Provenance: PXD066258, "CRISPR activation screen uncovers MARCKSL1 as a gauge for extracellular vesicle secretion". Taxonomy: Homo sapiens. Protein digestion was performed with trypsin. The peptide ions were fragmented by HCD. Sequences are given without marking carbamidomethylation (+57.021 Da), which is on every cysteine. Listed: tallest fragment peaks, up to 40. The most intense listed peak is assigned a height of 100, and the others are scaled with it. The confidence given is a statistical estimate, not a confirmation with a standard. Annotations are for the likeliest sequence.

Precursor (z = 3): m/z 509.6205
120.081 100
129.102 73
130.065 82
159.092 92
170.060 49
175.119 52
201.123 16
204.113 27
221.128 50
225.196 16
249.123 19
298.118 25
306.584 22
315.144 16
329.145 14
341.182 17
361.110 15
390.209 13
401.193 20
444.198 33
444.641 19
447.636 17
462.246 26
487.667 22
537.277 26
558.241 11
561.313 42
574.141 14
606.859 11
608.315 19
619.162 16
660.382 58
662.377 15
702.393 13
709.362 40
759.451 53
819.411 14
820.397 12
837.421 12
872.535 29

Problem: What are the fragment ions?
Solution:
  175.119 y1
  462.246 y3
  561.313 y4
  660.382 y5
  759.451 y6
  872.535 y7
  606.859 y10^2
  315.144 b2
  662.377 y11-17^2
  298.118 b2-17
  341.182 int PDK
  159.092 immonium W

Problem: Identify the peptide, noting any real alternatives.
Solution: WQPDKLVVVWTR
Confidence in the match: 99%